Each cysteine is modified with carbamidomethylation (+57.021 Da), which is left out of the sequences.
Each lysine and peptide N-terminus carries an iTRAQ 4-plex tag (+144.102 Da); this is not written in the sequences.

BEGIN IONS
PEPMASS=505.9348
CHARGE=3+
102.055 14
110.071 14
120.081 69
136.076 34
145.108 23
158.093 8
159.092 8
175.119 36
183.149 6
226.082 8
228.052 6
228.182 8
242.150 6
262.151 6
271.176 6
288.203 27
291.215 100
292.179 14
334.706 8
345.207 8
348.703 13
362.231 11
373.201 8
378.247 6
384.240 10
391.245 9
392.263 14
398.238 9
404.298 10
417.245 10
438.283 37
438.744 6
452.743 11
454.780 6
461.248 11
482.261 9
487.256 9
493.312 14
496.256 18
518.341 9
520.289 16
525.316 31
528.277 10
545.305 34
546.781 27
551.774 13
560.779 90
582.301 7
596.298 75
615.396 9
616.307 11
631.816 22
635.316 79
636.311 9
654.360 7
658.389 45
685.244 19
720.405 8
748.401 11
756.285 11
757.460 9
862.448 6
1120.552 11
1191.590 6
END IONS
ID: FVEDLNESFK
Estimated confidence: 0.99
Modified residues: only the fixed ones
Molecular formula: C64[13C]6H106N14[15N]2O21
Calculated mass: 1514.7860 Da
Precursor error: -2.3 ppm
Share of listed intensity explained: 35%
Backbone bonds with an ion: 9 of 9
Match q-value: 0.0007
Protein match: Protein disulfide-isomerase TMX3 (Tmx3, Q8BXZ1)
Taxon: Mus musculus
Neutral mass: 1514.783 Da
Order not shown by the fragments: none
Explained peaks: {"291.215": "y1", "438.283": "y2", "525.316": "y3", "654.360": "y4", "292.179": "b1", "391.245": "b2", "520.289": "b3", "635.316": "b4", "748.401": "b5", "862.448": "b6", "720.405": "a5", "102.055": "immonium E", "120.081": "immonium F", "145.108": "whole tag"}

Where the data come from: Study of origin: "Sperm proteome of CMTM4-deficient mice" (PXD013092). The sample is from Mus musculus. Sample conditions: material: sperm; itraq mix: Cmtm4 knockout and wild type. Cleaved with trypsin. MS/MS acquired on Q Exactive.